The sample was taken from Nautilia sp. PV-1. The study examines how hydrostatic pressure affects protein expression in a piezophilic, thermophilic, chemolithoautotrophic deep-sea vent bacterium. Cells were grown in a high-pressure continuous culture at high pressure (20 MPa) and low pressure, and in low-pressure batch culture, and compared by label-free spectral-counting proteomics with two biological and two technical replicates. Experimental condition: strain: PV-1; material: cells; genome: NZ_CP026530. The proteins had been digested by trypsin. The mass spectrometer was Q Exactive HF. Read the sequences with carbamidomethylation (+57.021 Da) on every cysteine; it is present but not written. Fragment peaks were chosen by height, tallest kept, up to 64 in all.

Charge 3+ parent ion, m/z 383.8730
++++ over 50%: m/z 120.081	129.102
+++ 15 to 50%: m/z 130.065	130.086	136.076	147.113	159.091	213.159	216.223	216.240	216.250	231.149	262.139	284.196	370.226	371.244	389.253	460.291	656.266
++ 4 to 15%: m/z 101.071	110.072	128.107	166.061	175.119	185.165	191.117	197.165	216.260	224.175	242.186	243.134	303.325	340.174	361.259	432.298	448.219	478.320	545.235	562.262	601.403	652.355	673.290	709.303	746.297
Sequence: KLFAQNWDK
Match confidence: 99%
Other candidates: nothing close
Elemental formula: C54H80N14O14
Monoisotopic mass: 1148.5978 Da
Error: -0.6 ppm
Matched intensity: 56%
Bonds covered: 7 of 8
From protein: ATP-citrate synthase (ATP-citrate (Pro-S-)-lyase) (NAMH_0713, B9L916)
Protein positions: 13-21
Residues whose order the peaks leave open: K1-L2
Interpreted peaks: 129.102: y1-H2O, 120.081: imm F, 389.253: b3, 262.139: y2, 130.086: y1-NH3, 147.113: y1, 371.244: b3-H2O, 460.291: b4, 159.091: imm W, 545.235: y4-NH3, 101.071: imm Q, 242.186: b2, 562.262: y4, 448.219: y3, 361.259: a3, 673.290: y5-NH3, 224.175: b2-H2O, 432.298: a4